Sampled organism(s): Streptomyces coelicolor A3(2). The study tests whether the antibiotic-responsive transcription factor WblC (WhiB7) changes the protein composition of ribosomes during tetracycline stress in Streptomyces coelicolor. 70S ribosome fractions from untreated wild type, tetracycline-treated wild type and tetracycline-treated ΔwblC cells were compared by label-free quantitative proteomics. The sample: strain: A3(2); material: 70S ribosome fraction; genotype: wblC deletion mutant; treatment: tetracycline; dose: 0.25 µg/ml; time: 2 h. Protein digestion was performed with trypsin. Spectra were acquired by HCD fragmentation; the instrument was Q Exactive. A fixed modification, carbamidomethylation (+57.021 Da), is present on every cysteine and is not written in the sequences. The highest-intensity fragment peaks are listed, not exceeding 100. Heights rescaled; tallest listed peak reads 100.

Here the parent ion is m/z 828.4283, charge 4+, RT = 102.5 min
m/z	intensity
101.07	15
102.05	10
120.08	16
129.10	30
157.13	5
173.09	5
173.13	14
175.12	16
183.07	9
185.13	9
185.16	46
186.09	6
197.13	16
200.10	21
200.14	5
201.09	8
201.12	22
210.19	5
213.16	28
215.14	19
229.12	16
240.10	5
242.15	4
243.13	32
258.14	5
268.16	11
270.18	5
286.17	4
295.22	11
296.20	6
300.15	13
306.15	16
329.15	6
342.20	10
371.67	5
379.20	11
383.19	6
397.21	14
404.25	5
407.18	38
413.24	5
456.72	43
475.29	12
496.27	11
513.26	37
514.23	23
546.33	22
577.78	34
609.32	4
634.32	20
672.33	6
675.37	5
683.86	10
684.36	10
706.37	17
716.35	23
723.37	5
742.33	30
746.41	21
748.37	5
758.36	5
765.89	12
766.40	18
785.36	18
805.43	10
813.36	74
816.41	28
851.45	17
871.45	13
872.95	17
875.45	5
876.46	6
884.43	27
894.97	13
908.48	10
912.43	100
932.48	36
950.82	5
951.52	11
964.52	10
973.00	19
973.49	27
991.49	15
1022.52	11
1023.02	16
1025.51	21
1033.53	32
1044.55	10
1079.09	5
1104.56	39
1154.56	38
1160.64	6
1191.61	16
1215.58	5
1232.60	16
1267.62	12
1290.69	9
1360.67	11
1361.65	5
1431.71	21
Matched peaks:
175.12	y1
404.25	y3
475.29	y4
546.33	y5
675.37	y6
746.41	y7
875.45	y8
932.48	y9
1033.53	y10
1104.56	y11
1232.60	y12
1360.67	y13
1431.71	y14
716.35	y14++
765.89	y15++
816.41	y16++
872.95	y17++
908.48	y18++
973.00	y19++
1022.52	y20++
329.15	b3
514.23	b5
306.15	b6++
742.33	b7
371.67	b7++
813.36	b8
407.18	b8++
912.43	b9
456.72	b9++
1025.51	b10
513.26	b10++
1154.56	b11
577.78	b11++
1267.62	b12
634.32	b12++
683.86	b13++
748.37	b14++
1215.58	y12-NH3
672.33	y13-NH3++
1191.61	y23-NH3++
884.43	a9
157.13	internal-AL-CO
173.09	internal-AT
173.13	internal-TV-CO
183.07	internal-EA-H2O
185.13	internal-AL
186.09	internal-NA
197.13	internal-LT-H2O
200.10	internal-AQ
201.09	internal-EA
201.12	internal-TV
215.14	internal-LT
229.12	internal-VE
243.13	internal-IE
268.16	internal-ALT-H2O
286.17	internal-ALT
300.15	internal-VEA
342.20	internal-VIE
413.24	internal-AVIE
101.07	immonium Q
102.05	immonium E
684.36	b13++ isotope
973.49	y19++ isotope
1023.02	y20++ isotope
Best match: RGDNAPMAVIELVEALTVAQQATGEAEAATKR, 0.99
PTMs: none
Calculated mass: 3309.6987 Da
Error: -4.4 ppm
Bond coverage: 27 of 31
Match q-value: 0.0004
Source protein: Large ribosomal subunit protein bL17 (rplQ, O86775)
Location: 104-135
Precursor neutral mass: 3309.684 Da
Order not shown by the fragments: R1-D3, N4-A5, T30-K31
Probably co-isolated: VLGQGEISVALQVTVDAVSGSAKEK/3 at m/z 829.12, with b2 213.16, b3 270.18, y7 706.37, y8 805.43, y10 991.49